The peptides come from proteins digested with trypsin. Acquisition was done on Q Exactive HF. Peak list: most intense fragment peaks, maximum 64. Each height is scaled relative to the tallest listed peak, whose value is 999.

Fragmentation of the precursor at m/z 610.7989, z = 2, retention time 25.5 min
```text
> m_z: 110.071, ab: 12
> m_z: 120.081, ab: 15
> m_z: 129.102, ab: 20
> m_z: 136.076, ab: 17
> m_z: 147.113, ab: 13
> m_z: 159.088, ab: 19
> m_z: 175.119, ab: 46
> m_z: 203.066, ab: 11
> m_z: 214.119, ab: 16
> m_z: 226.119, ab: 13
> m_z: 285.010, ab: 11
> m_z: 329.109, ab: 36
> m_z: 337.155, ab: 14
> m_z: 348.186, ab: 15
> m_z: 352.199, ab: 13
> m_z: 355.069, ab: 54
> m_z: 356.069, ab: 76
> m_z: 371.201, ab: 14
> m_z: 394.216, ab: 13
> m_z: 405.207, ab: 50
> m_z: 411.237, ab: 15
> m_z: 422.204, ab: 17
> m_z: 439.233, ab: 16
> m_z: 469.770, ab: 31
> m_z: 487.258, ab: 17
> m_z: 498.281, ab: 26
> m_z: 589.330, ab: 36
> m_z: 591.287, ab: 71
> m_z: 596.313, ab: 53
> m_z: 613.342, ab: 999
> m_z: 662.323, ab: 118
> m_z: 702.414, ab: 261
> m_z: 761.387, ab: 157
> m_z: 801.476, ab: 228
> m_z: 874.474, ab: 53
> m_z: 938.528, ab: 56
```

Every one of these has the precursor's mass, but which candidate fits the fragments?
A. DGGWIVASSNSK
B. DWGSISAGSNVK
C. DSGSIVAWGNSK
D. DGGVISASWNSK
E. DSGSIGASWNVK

DSGSIVAWGNSK, candidate C.

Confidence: high, 99%
Peaks accounted for: y1-H2O 129.102 | y1 147.113 | b2 203.066 | b4-H2O 329.109 | y3 348.186 | y4 405.207 | y5 591.287 | y6 662.323 | y7 761.387 | y8 874.474